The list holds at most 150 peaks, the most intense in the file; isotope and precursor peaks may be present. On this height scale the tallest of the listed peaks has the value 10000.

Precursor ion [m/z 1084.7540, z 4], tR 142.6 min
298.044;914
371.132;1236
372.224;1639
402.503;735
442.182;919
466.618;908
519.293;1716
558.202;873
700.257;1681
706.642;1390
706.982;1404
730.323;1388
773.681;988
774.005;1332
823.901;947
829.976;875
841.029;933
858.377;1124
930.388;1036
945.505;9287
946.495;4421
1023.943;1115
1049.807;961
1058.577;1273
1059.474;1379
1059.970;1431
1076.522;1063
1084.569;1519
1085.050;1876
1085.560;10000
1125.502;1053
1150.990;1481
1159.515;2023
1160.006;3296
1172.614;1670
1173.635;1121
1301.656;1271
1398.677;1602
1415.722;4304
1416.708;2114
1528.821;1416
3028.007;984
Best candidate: [Gln->pyro-Glu]-QQMAEEMVEAAGEDERELAAEM[Oxidation]AAAFLNENLPESIFGAPK
How sure: 70%
Not ruled out: [Gln->pyro-Glu]-QQMAEEM[Oxidation]VEAAGEDERELAAEMAAAFLNENLPESIFGAPK, probability 15%
From protein: Splicing factor 3B subunit 3 (Sf3b3, G3HAF4) | Position in protein: 817-856 | Protein's organism: Cricetulus griseus | Observed mass: 4334.987 Da
Annotation, taking the likeliest candidate: 372.224 [y4], 519.293 [y5], 945.505 [y9], 1058.577 [y10], 1172.614 [y11], 1301.656 [y12], 1415.722 [y13], 1528.821 [y14], 371.132 [b3], 442.182 [b4], 700.257 [b6], 930.388 [b8], 1150.990 [b21^2+], 1398.677 [y13-17]

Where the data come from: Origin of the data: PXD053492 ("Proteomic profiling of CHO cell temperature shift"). Species sampled: Cricetulus griseus. The sample: strain: CHO-K1 (monoclonal antibody producing); material: cells; medium: SFM-II; treatment: temperature shift to 31 °C. Digest: trypsin. Precursors were fragmented using HCD; instrument: Orbitrap Eclipse.